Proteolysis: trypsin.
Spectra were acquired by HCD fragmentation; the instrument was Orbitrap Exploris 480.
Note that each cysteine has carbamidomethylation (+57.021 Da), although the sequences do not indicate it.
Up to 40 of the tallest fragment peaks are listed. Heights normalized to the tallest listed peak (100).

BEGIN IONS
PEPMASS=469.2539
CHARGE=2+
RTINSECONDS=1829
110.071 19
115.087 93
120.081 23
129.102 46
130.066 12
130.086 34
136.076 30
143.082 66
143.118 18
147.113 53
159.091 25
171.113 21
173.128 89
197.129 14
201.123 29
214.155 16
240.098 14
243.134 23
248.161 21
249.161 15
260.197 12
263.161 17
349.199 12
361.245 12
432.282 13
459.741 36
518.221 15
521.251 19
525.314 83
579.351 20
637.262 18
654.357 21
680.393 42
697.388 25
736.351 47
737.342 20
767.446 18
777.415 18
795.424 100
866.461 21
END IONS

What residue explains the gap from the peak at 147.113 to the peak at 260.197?
The residue matching the gap of 113.084 is leucine or isoleucine (L/I), residue mass 113.084.

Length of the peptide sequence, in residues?
Its length is 9 residues.

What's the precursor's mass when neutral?
Evaluating 2 × (m/z − 1.00728) gives 936.493 Da.

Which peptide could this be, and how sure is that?
AADTFTALK
Conf.: very high, 98%

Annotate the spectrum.
y1+ +K	147.113
y2+ +L	260.197
y4+ +TA	432.282
y5+ +F	579.351
y6+ +T	680.393
y7+ +D	795.424
y8+ +A	866.461
b2+ +AA	143.082
y1-H2O+	129.102
y1-NH3+	130.086
y7-H2O+	777.415
b3-H2O+	240.098
a2+	115.087
immonium F	120.081

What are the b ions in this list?
b2.

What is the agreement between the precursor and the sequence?
Calculation gives m/z 469.2531, hence an error of +1.7 ppm.

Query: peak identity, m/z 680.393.
At m/z 680.393: y6+, corresponding to the last 6 residues (TFTALK), charge 1+.

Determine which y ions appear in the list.
y1, y2, y4, y5, y6, y7 and y8.